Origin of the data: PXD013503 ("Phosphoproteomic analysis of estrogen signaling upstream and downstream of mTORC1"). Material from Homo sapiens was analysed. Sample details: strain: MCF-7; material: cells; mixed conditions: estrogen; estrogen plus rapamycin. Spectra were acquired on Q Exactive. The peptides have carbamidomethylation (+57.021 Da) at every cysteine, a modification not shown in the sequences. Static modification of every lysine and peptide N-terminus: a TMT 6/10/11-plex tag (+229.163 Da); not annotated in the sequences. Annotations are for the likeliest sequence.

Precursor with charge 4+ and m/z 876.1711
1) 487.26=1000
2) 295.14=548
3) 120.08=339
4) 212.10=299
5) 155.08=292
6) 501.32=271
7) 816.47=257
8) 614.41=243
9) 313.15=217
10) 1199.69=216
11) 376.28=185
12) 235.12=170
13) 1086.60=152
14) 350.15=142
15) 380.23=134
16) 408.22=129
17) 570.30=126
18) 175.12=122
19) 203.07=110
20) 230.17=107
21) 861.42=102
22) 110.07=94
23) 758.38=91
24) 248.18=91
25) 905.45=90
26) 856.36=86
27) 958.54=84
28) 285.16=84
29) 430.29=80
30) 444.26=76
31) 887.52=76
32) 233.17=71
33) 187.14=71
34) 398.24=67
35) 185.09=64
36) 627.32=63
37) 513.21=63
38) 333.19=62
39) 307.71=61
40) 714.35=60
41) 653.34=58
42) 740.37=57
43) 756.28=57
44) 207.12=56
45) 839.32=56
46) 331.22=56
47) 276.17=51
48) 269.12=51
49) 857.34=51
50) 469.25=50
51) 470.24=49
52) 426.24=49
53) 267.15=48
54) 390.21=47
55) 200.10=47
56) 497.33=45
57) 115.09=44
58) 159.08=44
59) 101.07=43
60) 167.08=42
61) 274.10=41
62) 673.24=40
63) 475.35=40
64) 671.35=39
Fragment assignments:
175.12 y1
276.17 y2
333.19 y3
390.21 y4
487.26 y5
856.36 y8
331.22 b1
430.29 b2
501.32 b3
614.41 b4
816.47 b6
958.54 b8
1086.60 b9
1199.69 b10
469.25 y5-18
470.24 y5-17
570.30 y6-98
671.35 y7-98
758.38 y8-98
905.45 y9-98
155.08 int(PG)
159.08 int(GT)
200.10 int(AQ)
203.07 int(SD)
207.12 int(PH-28)
212.10 int(PGG)
235.12 int(PH)
274.10 int(SDA)
313.15 int(TPGG)
350.15 int(PHD)
426.24 int(PGGTL)
513.21 int(PHDY)
673.24 int(PHDYC)
101.07 Q immonium
110.07 H immonium
120.08 F immonium
230.17 whole tag
Shortlist:
#1 TVAISDAAQLPHDYCTTPGGTLFSTT[Phospho]PGGTR, probability 90%
Mods: phosphorylation on T26
Formula: C145[13C]4H235N39[15N]O53PS
Calculated monoisotopic mass: 3500.6486 Da
Precursor error: +1.9 ppm
Matched intensity: 69%
Bonds covered: 14 of 30
From protein: Eukaryotic translation initiation factor 4E-binding protein 2 (EIF4EBP2, Q13542)
Neutral mass: 3500.655 Da
Order taken from the database: S5-D6, P11-F23, S24-T26